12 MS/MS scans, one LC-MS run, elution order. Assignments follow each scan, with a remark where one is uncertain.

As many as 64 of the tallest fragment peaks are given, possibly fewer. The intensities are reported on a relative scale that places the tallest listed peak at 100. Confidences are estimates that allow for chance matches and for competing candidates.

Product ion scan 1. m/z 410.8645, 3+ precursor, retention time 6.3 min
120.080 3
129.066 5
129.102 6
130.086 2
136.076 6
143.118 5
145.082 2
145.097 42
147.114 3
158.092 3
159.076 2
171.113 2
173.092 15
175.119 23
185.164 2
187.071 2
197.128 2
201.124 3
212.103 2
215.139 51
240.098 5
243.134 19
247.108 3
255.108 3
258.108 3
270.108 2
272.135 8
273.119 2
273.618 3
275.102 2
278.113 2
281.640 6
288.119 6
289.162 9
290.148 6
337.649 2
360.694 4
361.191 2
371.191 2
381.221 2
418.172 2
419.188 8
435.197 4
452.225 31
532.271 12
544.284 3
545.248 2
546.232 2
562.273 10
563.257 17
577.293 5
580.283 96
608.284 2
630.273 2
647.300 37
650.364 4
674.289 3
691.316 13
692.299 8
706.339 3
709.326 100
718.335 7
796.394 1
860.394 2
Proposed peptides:
1. AGEIGSSTM[Oxidation]PHK: 95%
Marked peaks: 129.066: b2; 129.102: y1-H2O; 130.086: y1-NH3; 147.114: y1; 240.098: b3-H2O; 258.108: b3; 371.191: b4; 381.221: y3; 580.283: y11^2; 796.394: y8-CH4SO; 860.394: y8
Likely co-fragmented peptide: TADIEDR, 2+, precursor 410.20. Ions: 173.092: b2; 175.119: y1; 288.119: b3; 290.148: y2; 419.188: y3; 532.271: y4; 647.300: y5; 718.335: y6

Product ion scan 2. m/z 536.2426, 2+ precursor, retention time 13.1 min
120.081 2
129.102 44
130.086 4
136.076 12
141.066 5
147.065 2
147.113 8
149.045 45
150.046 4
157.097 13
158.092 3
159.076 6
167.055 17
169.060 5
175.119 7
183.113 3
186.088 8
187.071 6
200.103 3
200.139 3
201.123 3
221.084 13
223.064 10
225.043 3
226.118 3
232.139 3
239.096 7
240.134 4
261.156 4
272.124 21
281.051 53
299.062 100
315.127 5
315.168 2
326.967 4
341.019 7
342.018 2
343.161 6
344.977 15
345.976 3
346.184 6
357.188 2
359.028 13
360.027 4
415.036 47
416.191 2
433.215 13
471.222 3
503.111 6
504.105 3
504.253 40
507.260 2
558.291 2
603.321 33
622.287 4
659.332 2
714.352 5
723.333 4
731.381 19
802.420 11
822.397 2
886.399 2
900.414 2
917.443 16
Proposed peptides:
1. ANYTDM[Oxidation]VNK: 90%
Marked peaks: 129.102: y1-H2O; 130.086: y1-NH3; 136.076: Y immonium; 147.113: y1; 158.092: a2; 169.060: b2-NH3; 186.088: b2; 261.156: y2; 507.260: y4; 558.291: y5-CH4SO; 622.287: y5; 659.332: y6-CH4SO; 723.333: y6; 822.397: y7-CH4SO; 886.399: y7

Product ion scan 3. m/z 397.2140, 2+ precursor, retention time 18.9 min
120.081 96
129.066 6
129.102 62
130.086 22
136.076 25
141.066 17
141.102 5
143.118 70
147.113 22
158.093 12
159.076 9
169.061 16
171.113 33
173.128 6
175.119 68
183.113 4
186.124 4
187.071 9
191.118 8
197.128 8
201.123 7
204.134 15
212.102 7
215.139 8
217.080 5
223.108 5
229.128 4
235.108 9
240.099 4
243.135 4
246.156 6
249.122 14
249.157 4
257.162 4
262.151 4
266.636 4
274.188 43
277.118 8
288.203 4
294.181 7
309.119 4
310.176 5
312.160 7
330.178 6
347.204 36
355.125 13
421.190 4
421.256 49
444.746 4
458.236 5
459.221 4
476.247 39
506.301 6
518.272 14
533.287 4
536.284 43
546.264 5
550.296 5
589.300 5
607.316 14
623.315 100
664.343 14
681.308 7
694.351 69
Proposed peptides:
1. VAFETAR: 99%
Marked peaks: 120.081: F immonium; 143.118: a2; 158.093: y1-NH3; 171.113: b2; 175.119: y1; 229.128: y2-NH3; 246.156: y2; 249.122: int FE-CO; 277.118: int FE; 312.160: y5^2; 330.178: y3-NH3; 347.204: y3; 458.236: y4-H2O; 459.221: y4-NH3; 476.247: y4; 623.315: y5; 694.351: y6

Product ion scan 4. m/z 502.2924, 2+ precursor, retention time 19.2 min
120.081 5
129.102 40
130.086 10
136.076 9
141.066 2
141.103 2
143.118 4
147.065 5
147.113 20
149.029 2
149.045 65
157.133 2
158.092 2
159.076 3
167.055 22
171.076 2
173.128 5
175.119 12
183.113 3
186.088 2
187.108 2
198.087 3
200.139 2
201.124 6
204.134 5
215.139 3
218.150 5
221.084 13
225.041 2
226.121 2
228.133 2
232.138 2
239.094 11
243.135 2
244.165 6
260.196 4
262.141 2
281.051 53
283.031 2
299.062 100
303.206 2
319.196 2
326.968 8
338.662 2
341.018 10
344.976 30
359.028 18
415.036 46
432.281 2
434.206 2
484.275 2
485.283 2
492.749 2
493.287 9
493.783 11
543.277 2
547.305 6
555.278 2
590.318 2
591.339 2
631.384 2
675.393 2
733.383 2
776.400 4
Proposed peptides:
1. QSLKDLTAK: 90%
Marked peaks: 129.102: y1-H2O; 130.086: y1-NH3; 147.113: y1; 198.087: b2-H2O; 200.139: y2-H2O; 201.124: y2-NH3; 218.150: y2; 319.196: y3; 432.281: y4; 493.287: prec-H2O^2; 493.783: prec-NH3^2; 547.305: y5; 555.278: b5-NH3; 675.393: y6

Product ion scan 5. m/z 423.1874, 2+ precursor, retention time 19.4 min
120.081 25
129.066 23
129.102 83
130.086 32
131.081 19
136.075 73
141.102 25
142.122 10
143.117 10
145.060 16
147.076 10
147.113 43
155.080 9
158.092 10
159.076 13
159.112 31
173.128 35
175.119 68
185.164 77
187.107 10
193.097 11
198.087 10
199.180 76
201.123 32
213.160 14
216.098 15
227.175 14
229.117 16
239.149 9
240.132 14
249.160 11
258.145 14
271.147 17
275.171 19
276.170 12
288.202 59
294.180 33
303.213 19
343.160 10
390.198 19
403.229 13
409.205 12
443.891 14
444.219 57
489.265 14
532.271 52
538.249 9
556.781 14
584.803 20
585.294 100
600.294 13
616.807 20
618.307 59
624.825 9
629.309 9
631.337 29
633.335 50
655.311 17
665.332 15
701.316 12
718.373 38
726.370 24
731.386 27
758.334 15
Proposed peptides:
1. SGYEDFK: 99%
Marked peaks: 120.081: F immonium; 129.102: y1-H2O; 130.086: y1-NH3; 136.075: Y immonium; 145.060: b2; 147.113: y1; 276.170: y2-H2O; 294.180: y2; 409.205: y3; 538.249: y4; 701.316: y5; 758.334: y6

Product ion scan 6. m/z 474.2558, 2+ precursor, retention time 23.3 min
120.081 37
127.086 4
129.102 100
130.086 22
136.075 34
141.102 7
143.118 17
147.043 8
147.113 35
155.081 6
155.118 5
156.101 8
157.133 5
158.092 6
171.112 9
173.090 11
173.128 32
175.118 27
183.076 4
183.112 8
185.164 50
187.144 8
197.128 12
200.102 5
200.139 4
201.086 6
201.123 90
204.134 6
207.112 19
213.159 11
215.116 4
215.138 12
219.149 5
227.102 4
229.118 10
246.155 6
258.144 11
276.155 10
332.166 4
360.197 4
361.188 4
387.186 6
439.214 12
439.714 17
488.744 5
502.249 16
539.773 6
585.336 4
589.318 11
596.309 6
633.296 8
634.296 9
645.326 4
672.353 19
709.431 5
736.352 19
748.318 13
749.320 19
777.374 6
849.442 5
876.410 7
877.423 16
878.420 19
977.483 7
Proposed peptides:
1. KELTAEEK: 55%
2. KTEALEEK: 5%
Another sequence also explains some of the peaks.
Marked peaks (top candidate): 129.102: y1-H2O; 130.086: y1-NH3; 147.113: y1; 258.144: b2; 276.155: y2; 387.186: y3-H2O; 672.353: b6

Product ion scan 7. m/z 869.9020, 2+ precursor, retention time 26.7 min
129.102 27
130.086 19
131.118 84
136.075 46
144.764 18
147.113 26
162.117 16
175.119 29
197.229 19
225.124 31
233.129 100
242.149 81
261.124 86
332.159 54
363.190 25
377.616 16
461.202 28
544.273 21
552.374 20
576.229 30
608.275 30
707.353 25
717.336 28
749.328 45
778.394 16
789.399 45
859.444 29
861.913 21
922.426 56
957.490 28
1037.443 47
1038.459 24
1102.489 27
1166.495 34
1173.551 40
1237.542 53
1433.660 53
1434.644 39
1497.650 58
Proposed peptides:
1. LQPYAEDGSAVNM[Oxidation]EAK: 99%
Marked peaks: 129.102: y1-H2O; 130.086: y1-NH3; 136.075: Y immonium; 147.113: y1; 225.124: b2-NH3; 242.149: b2; 332.159: int PYA; 461.202: int PYAE; 544.273: y5-CH4SO; 576.229: int PYAED; 608.275: y5; 749.328: y14^2; 922.426: y9; 1037.443: y10; 1166.495: y11; 1237.542: y12; 1433.660: y14-CH4SO; 1497.650: y14

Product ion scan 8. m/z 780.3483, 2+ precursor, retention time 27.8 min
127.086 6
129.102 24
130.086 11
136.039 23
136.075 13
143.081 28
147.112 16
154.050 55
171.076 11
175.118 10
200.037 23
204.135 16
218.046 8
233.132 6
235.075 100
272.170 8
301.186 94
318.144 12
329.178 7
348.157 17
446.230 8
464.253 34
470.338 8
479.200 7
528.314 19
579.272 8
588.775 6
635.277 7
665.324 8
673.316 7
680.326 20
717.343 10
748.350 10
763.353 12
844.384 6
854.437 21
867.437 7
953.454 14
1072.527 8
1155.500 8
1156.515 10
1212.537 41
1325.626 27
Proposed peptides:
1. SM[Oxidation]LGSDSSVTDYPGK: 99%
Marked peaks: 129.102: y1-H2O; 130.086: y1-NH3; 136.075: Y immonium; 147.112: y1; 171.076: b2-CH4SO; 204.135: y2; 235.075: b2; 301.186: y3; 318.144: int YPG; 348.157: b3; 464.253: y4; 579.272: y5; 680.326: y6; 748.350: prec-CH4SO^2; 953.454: y9; 1155.500: y11; 1212.537: y12; 1325.626: y13

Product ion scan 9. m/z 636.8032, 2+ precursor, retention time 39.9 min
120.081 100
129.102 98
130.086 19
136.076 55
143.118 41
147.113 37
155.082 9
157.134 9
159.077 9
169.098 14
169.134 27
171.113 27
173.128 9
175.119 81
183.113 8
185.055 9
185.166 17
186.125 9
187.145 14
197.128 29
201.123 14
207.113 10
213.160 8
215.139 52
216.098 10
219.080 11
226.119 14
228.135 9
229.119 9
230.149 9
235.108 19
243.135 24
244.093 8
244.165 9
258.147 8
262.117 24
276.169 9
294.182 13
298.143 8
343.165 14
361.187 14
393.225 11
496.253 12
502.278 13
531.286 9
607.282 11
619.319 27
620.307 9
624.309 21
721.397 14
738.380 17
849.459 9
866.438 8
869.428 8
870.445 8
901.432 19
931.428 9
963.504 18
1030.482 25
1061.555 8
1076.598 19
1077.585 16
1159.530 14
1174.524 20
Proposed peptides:
1. IEEYSDEIFK: 99%
Marked peaks: 120.081: F immonium; 129.102: y1-H2O; 130.086: y1-NH3; 136.076: Y immonium; 147.113: y1; 215.139: a2; 243.135: b2; 276.169: y2-H2O; 294.182: y2; 738.380: y6; 901.432: y7; 1030.482: y8; 1159.530: y9

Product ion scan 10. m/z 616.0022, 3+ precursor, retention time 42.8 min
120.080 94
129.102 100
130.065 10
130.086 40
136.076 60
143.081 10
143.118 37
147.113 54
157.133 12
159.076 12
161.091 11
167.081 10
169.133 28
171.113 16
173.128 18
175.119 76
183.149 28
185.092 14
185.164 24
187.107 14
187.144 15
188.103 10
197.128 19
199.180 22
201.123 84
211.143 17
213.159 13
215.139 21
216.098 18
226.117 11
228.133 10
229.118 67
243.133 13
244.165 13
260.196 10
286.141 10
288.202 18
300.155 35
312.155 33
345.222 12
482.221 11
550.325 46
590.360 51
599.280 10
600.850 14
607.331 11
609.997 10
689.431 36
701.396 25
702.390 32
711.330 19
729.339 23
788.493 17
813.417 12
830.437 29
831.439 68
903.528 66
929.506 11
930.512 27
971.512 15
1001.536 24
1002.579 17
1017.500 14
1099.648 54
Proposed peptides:
1. QSVETTTPVDVVSSLKR: 99%
Marked peaks: 175.119: y1; 188.103: a2; 216.098: b2; 300.155: int TTP; 312.155: int PVD; 345.222: y6^2; 550.325: y10^2; 590.360: y5; 600.850: y11^2; 609.997: prec-H2O^3; 689.431: y6; 729.339: b7-H2O; 788.493: y7; 903.528: y8; 1002.579: y9; 1099.648: y10

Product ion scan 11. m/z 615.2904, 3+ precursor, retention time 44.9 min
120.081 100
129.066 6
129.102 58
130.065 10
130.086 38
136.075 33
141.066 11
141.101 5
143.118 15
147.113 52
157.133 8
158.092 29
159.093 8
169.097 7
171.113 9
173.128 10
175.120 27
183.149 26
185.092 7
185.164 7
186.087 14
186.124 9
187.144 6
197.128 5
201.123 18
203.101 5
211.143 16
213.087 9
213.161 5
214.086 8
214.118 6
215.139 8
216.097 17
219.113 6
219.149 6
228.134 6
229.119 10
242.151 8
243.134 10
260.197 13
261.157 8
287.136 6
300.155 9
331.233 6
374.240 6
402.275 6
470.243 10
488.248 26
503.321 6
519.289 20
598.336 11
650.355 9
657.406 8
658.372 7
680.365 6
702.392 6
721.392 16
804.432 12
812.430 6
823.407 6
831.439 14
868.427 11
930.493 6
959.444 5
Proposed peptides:
1. NATNVEEAFM[Oxidation]AM[Oxidation]TAAIK: 99%
Marked peaks: 120.081: F immonium; 129.102: y1-H2O; 130.086: y1-NH3; 147.113: y1; 158.092: a2; 186.087: b2; 260.197: y2; 287.136: b3; 331.233: y3; 402.275: y4; 503.321: y5; 650.355: y6; 721.392: y7; 804.432: y8-CH4SO; 868.427: y8

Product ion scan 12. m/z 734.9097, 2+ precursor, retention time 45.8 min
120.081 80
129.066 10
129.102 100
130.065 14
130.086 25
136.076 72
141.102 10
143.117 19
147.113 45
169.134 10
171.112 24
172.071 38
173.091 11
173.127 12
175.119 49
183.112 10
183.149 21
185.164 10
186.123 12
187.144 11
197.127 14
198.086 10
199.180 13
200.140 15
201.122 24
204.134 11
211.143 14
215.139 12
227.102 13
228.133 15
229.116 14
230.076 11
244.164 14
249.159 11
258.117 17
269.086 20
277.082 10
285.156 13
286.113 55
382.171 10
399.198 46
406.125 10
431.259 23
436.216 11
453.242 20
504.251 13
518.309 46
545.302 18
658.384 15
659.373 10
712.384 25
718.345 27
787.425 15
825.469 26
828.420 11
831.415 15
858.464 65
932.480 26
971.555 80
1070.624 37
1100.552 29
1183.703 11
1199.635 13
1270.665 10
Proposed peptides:
1. NGNLVLAELNGQVK: 99%
Marked peaks: 129.102: y1-H2O; 130.086: y1-NH3; 147.113: y1; 172.071: b2; 258.117: a3; 269.086: b3-NH3; 285.156: int GNL; 286.113: b3; 382.171: b4-NH3; 399.198: b4; 431.259: y4; 545.302: y5; 658.384: y6; 787.425: y7; 858.464: y8; 971.555: y9; 1070.624: y10; 1183.703: y11

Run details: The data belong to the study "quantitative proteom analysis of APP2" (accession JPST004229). The sample was prepared from Arabidopsis thaliana. The study examines how Rubisco large subunit (RbcL) in Arabidopsis is processed at its N-terminus by chloroplast aminopeptidases (MetAP1C, AMPP2) and the acetyltransferase GNAT7. It asks how disrupting this pathway affects Rubisco assembly, stimulation and stability. This dataset is a quantitative proteome analysis related to AMPP2. The sample was digested using trypsin. Instrument: Orbitrap Exploris 480, HCD.